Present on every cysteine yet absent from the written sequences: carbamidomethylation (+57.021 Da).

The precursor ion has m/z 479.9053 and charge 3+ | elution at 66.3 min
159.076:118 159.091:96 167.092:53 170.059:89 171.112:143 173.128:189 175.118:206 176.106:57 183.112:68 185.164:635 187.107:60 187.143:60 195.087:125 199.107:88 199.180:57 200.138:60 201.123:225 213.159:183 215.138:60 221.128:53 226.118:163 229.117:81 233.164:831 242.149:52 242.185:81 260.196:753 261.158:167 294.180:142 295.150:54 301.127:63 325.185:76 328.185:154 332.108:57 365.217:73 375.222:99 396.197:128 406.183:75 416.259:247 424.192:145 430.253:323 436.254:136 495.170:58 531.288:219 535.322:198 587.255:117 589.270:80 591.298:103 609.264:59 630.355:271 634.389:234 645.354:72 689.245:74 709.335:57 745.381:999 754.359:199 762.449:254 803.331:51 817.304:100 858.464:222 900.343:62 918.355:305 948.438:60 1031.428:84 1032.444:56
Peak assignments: a2 = 233.164; y2 = 260.196; y6 = 754.359; b2 = 261.158; y5 = 591.298; y3 = 375.222; y2-H2O = 242.185; y11++ = 589.270; y8 = 948.438; int. YTDD = 495.170; int. TDD = 332.108
Best candidate: FLTGAGHYTDDIK (99%)
PTMs: none
Formula: C65H96N16O21
Bond coverage: 6 of 12
Stretches of unproven order: F1-L2, T3-A5, G6-H7, T9-D10, I12-K13

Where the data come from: Proteins were digested with trypsin. Source instrument: Q Exactive.